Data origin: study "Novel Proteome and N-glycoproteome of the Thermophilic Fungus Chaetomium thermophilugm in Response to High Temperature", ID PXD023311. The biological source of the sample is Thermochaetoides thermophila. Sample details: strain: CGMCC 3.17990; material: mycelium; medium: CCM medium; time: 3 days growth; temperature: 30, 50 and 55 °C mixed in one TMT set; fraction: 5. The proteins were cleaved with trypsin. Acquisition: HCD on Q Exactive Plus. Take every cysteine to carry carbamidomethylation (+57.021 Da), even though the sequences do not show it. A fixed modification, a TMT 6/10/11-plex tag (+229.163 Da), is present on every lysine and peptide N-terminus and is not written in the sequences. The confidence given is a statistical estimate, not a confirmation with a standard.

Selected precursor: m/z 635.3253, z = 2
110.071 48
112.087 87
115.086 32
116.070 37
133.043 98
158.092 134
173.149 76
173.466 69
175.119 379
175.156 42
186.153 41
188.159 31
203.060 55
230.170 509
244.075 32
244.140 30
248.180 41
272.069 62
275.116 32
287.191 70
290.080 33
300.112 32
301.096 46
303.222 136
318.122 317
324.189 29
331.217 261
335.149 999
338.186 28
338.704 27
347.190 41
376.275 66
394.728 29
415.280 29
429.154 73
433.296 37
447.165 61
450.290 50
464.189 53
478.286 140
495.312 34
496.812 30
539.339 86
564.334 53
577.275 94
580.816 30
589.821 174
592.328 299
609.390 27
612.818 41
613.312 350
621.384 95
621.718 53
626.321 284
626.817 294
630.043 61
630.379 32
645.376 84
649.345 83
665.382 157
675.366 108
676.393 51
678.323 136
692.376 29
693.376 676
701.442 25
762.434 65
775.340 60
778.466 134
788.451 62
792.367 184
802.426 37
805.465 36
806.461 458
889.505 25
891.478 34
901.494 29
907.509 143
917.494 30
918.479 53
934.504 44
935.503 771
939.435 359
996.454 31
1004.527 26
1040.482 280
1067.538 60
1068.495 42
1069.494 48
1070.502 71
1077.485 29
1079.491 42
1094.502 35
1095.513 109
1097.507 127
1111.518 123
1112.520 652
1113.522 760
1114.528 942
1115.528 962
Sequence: TFNTLECR (0.99)
Molecular formula: C51[13C]4H89N14[15N]O17S | Share of listed intensity explained: 52% | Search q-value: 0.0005 | Species: Chaetomium thermophilum | Precursor neutral mass: 1268.636 Da | Stretches of unproven order: none
Ion assignments: {"175.119": "y1", "335.149": "y2", "464.189": "y3", "577.275": "y4", "678.323": "y5", "792.367": "y6", "939.435": "y7", "331.217": "b1", "478.286": "b2", "592.328": "b3", "693.376": "b4", "806.461": "b5", "935.503": "b6", "158.092": "y1-NH3", "318.122": "y2-NH3", "447.165": "y3-NH3", "775.340": "y6-NH3", "675.366": "b4-H2O", "788.451": "b5-H2O", "917.494": "b6-H2O", "918.479": "b6-NH3", "303.222": "a1", "450.290": "a2", "564.334": "a3", "665.382": "a4", "778.466": "a5", "907.509": "a6", "626.321": "precursor-H2O 2+", "626.817": "precursor-NH3 2+", "272.069": "internal-EC-H2O", "290.080": "internal-EC", "112.087": "imm R-NH3", "133.043": "imm C(cam)", "230.170": "tag ion"}